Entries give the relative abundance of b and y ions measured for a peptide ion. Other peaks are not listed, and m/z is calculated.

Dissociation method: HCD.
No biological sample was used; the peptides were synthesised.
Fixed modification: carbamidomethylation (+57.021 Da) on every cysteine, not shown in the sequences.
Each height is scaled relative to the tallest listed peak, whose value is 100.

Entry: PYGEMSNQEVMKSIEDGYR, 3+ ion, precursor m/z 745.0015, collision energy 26
175.12 [3] = y1
261.12 [25] = b2
318.14 [6] = b3
395.20 [16] = y3
447.19 [11] = b4
484.25 [5] = y8++
510.23 [3] = y4
549.77 [4] = y9++
578.23 [4] = b5
599.30 [3] = y10++
639.27 [9] = y5
663.82 [1] = y11++
665.26 [1] = b6
727.85 [2] = y12++
741.32 [3] = b13++
752.36 [6] = y6
779.30 [1] = b7
784.87 [4] = y13++
828.39 [19] = y14++
839.39 [20] = y7
893.91 [25] = y15++
907.36 [1] = b8
919.90 [6] = b16++
948.41 [1] = b17++
958.43 [9] = y16++
967.48 [8] = y8
986.94 [100] = y17++
1036.40 [6] = b9
1068.47 [40] = y18++
1098.52 [6] = y9
1135.47 [5] = b10
1197.59 [1] = y10
1266.51 [4] = b11
1326.64 [1] = y11

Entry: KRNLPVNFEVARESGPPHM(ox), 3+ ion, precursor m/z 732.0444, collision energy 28
166.05 [29] = y1
303.11 [6] = y2
400.16 [8] = y3
485.29 [4] = b8++
497.22 [8] = y4
548.76 [4] = y10++
549.81 [5] = b9++
554.24 [5] = y5
599.34 [13] = b10++
634.86 [4] = b11++
712.91 [4] = b12++
777.43 [10] = b13++
820.95 [8] = b14++
849.46 [100] = b15++
897.98 [15] = b16++
946.51 [5] = b17++
1015.04 [18] = b18++

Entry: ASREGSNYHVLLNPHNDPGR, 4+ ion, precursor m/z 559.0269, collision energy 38
158.09 [2] = b3++
159.08 [36] = b2
175.12 [14] = y1
232.14 [2] = y2
315.18 [2] = b3
329.19 [100] = y3
348.16 [10] = y6++
396.69 [11] = y7++
444.22 [5] = y4
453.71 [2] = y8++
456.91 [4] = y12+++
501.24 [2] = b5
501.72 [32] = b9++
510.25 [3] = y9++
511.26 [2] = y13+++
551.26 [25] = b10++
558.26 [18] = y5
566.80 [2] = y10++
588.27 [3] = b6
597.30 [2] = y16+++
607.80 [19] = b11++
616.33 [2] = y11++
635.64 [3] = b17+++
664.34 [8] = b12++
695.32 [8] = y6
702.32 [22] = b7
721.35 [12] = y19+++
721.36 [12] = b13++
792.37 [12] = y7
865.38 [26] = b8
906.42 [4] = y8
1002.44 [3] = b9
1019.50 [3] = y9
1132.59 [2] = y10

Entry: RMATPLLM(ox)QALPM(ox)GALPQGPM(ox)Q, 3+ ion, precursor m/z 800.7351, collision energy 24
147.08 [77] = y1
294.11 [4] = y2
391.16 [20] = y3
448.19 [24] = y4
460.23 [17] = b4
465.75 [10] = b8++
529.78 [26] = b9++
565.30 [100] = b10++
621.84 [27] = b11++
670.36 [13] = b12++
670.37 [13] = b6
673.30 [80] = y6
743.88 [7] = b13++
772.39 [13] = b14++
783.45 [21] = b7
786.38 [22] = y7
807.91 [22] = b15++
864.45 [20] = b16++
914.44 [9] = y9
930.49 [8] = b8
1005.52 [7] = b19++
1127.56 [15] = b21++
1129.59 [23] = b10
1158.53 [57] = y11
1242.67 [59] = b11
1271.61 [6] = y12